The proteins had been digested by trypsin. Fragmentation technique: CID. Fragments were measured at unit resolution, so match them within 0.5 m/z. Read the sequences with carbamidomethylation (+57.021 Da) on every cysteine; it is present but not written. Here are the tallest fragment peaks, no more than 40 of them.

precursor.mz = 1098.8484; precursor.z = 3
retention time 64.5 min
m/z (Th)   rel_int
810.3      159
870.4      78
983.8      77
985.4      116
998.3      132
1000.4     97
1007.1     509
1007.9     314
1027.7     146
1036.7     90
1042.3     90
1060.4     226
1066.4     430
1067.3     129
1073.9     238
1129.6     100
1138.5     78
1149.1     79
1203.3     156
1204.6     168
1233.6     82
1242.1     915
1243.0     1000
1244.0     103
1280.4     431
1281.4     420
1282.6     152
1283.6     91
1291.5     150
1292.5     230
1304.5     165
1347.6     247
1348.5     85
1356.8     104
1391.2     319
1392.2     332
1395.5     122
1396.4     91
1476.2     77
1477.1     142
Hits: {"LVEGLAQVPQ[Deamidated]GHCEEHLDPLSIYCEQDR isolated at M+1": 0.75, "something unlisted": 0.25}
Neutral mass: 3293.523 Da (M+1 peak)
Interpreted peaks:
870.4: y(6)
1280.4: y(10)
1395.5: y(11)
1129.6: y(18)(2+)
1242.1: y(20)(2+)
1292.5: y(21)(2+)
1391.2: y(23)(2+)
1477.1: y(25)(2+)
810.3: b(8)
1007.1: b(18)(2+)
1233.6: y(20)-18(2+)
998.3: b(18)-18(2+)
1281.4: y(10) iso1
1396.4: y(11) iso1